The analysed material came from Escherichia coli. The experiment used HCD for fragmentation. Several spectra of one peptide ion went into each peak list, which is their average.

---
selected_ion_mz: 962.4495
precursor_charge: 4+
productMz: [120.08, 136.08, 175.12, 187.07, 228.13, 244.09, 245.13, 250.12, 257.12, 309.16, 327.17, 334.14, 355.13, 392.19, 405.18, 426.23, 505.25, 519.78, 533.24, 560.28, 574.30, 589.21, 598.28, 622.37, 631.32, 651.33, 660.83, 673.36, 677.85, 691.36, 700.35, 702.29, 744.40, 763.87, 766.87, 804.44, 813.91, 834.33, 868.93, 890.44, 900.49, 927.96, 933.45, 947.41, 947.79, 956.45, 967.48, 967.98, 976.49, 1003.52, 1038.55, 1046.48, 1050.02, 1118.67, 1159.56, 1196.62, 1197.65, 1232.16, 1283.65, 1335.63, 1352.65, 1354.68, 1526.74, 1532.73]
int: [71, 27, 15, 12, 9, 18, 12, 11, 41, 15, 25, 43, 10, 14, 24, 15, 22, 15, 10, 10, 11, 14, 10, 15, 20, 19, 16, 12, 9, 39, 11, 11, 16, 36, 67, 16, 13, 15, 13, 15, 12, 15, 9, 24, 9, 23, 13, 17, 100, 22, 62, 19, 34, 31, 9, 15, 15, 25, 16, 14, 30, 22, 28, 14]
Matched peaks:
m/z 120.08: immonium F
m/z 175.12: y1+
m/z 187.07: b2+
m/z 228.13: internal QV
m/z 244.09: internal GDA
m/z 245.13: internal FP
m/z 257.12: internal AQG
m/z 309.16: internal PTQ-H2O
m/z 327.17: internal PTQ
m/z 334.14: b3+
m/z 405.18: b4+
m/z 426.23: internal PTQV
m/z 505.25: y4+
m/z 519.78: y9++
m/z 533.24: b5+
m/z 598.28: internal PTQVGD
m/z 651.33: y19+++
m/z 677.85: y13++
m/z 691.36: y6+
m/z 700.35: y20+++
m/z 763.87: y15++
m/z 804.44: y7+
m/z 834.33: b8+
m/z 868.93: y17-NH3++
m/z 927.96: y18++
m/z 947.41: b9+
m/z 967.98: y19-NH3++
m/z 976.49: y19++
m/z 1038.55: y9+
m/z 1046.48: b10+
m/z 1050.02: y20++
m/z 1159.56: b11+
m/z 1196.62: y11+
m/z 1283.65: y12+
m/z 1354.68: y13+
m/z 1526.74: y15+
Putative peptide: DAFAQGEDIVLSEEN(+0.98)EFPTQVGDASGTPHLSVGC(+57.02)IR (prob. 0.99)
Mods: deamidation on N15 and carbamidomethylation on C34 | Elemental formula: C164H252N44O61S | Intensity explained: 64% | Bonds covered: 20 of 35 | Stretches of unproven order: D1-A2, G6-D8, S12-E16, T19-V21, G22-D23, G26-T27, P28-H29, S31-V32, G33-I35